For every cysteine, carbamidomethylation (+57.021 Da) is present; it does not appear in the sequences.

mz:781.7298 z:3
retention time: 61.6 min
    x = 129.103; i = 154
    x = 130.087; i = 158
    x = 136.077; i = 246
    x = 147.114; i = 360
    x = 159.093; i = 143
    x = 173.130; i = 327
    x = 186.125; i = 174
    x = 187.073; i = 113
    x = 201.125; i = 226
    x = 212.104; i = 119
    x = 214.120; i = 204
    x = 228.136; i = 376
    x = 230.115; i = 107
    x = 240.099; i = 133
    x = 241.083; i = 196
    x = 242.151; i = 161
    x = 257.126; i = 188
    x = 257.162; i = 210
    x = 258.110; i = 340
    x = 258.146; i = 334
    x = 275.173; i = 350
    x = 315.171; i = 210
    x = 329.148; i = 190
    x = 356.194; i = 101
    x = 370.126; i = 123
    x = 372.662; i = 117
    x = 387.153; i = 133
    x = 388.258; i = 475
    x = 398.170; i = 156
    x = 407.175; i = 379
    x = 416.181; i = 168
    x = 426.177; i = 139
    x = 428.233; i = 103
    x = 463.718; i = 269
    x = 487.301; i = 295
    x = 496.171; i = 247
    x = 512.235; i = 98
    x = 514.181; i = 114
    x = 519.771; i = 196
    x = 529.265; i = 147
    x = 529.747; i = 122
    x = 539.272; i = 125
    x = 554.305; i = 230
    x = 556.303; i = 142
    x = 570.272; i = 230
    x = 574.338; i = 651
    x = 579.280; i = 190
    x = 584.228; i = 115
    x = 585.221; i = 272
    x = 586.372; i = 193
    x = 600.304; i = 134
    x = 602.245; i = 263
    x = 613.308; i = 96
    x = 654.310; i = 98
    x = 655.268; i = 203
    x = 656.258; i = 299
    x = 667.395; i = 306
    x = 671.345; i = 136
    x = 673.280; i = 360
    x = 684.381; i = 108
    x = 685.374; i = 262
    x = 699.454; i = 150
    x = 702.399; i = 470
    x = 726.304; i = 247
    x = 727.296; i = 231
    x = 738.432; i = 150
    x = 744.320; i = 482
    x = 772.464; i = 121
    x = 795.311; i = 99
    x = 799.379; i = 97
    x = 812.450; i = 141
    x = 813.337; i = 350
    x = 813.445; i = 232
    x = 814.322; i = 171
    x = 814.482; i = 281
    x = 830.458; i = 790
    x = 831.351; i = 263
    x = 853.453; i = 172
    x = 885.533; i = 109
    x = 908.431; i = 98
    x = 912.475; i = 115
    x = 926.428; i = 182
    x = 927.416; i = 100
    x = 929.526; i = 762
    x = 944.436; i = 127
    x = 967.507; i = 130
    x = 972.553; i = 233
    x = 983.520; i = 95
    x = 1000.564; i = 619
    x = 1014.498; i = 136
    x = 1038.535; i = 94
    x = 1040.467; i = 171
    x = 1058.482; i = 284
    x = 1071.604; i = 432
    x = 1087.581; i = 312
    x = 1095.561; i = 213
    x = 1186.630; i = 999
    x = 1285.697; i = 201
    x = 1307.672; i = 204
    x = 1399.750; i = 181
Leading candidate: QEESGAAASLNVDAAVQQWLQK
How sure: almost certain, 99%
Modifications: none
Error: +7.4 ppm
Intensity explained: 65%
Source protein: Chitotriosidase-1 (CHIT1, Q13231)
Location: 232-253
Stretches of unproven order: Q1-E2, S4-A6
Fragment matches: 1186.63 is y10; 830.46 is y6; 929.53 is y7; 574.34 is y4; 1000.56 is y8; 744.32 is b8; 388.26 is y3; 702.40 is y5; 1071.60 is y9; 228.14 is internal LN; 147.11 is y1; 673.28 is b7; 275.17 is y2; 813.34 is b9-H2O; 258.11 is b2; 258.15 is y2-NH3; 173.13 is internal SL-CO; 656.26 is b7-NH3; 1058.48 is b11; 585.22 is b6-NH3; 602.25 is b6; 831.35 is b9; 685.37 is y5-NH3; 726.30 is b8-H2O; 727.30 is b8-NH3; 201.13 is internal SL; 315.17 is internal SLN; 257.16 is y2-H2O; 214.12 is internal NV; 655.27 is b7-H2O; 1285.70 is y11; 241.08 is b2-NH3; 329.15 is internal NVD; 257.13 is internal QQ; 926.43 is b10-H2O; 1399.75 is y12; 186.13 is internal NV-CO; 1040.47 is b11-H2O; 814.32 is b9-NH3; 242.15 is internal LQ; 130.09 is y1-NH3; 129.10 is y1-H2O; 159.09 is W immonium; 387.15 is b3; 240.10 is b2-H2O; 944.44 is b10; 370.13 is b3-NH3; 514.18 is b5-NH3; 187.07 is internal DA; 230.12 is a2; 428.23 is internal QWL; 356.19 is internal VQQ; 927.42 is b10-NH3

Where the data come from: Species of origin: Homo sapiens. The proteins were cleaved with trypsin. Ion dissociation was performed by HCD.